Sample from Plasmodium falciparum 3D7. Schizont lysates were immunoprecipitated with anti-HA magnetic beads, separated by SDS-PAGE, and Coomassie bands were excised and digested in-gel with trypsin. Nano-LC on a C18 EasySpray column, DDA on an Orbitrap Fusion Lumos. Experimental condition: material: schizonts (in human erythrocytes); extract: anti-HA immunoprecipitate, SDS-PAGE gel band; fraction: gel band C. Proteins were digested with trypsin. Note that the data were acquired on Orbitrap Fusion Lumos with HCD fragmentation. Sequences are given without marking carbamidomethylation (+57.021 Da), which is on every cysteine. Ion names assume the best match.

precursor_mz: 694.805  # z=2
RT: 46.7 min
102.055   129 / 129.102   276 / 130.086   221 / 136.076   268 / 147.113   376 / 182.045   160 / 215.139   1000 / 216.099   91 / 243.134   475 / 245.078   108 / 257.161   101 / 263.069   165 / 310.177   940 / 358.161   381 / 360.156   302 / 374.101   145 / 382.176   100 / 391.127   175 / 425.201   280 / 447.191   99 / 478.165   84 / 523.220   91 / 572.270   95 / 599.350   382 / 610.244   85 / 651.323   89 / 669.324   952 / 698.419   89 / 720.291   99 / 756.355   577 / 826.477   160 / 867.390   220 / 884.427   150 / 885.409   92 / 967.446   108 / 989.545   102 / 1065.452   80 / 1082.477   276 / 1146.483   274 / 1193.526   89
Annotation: 102.055 imm(E); 129.102 y_1-H2O; 130.086 y_1-NH3; 136.076 imm(Y); 147.113 y_1; 215.139 a_2; 216.099 int QS; 243.134 b_2; 245.078 int ED; 263.069 int DM[Oxidation]; 310.177 y_2; 358.161 b_3; 360.156 int PFD; 391.127 int DM[Oxidation]Q; 425.201 y_3; 447.191 int SPFD; 523.220 int PFDY; 572.270 y_4; 651.323 y_5-H2O; 669.324 y_5; 720.291 b_6; 756.355 y_6; 867.390 y_7-NH3; 884.427 y_7; 1082.477 y_9-CH4SO; 1146.483 y_9
Sequences that fit: {"LEDM[Oxidation]QSPFDYK": "99%"}
Modified residues: oxidation on M4; Molecular formula: C61H89N13O22S; Calculated mass: 1387.5966 Da; Bonds covered: 9 of 10; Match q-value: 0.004